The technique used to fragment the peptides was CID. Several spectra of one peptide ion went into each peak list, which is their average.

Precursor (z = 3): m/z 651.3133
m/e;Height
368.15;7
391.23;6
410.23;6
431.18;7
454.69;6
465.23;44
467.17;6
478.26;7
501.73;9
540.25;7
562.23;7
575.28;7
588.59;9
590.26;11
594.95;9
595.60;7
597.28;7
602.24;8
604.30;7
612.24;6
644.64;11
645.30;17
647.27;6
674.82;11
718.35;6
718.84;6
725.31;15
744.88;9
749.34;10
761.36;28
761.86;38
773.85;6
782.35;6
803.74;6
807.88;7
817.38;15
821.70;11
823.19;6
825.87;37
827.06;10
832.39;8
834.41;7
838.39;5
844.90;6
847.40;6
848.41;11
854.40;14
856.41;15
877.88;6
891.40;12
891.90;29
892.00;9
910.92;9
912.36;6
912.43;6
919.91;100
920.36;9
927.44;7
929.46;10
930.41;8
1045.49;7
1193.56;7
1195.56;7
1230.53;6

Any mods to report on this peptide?
No reportable modification.

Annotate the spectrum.
m/z 391.23: y3
m/z 478.26: y4
m/z 856.41: y7
m/z 927.44: y8
m/z 597.28: y10^2
m/z 761.36: y14^2
m/z 825.87: y15^2
m/z 891.40: y16^2
m/z 919.91: y17^2
m/z 575.28: y5-NH3
m/z 590.26: b12-H2O^2
m/z 645.30: precursor-H2O^3
m/z 761.86: y14^2 M+1

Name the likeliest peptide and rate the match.
IGMESAGIHEATYNSIMK
Conf.: 99%

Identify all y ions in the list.
y3, y4, y7, y8, y10, y14, y15, y16 and y17.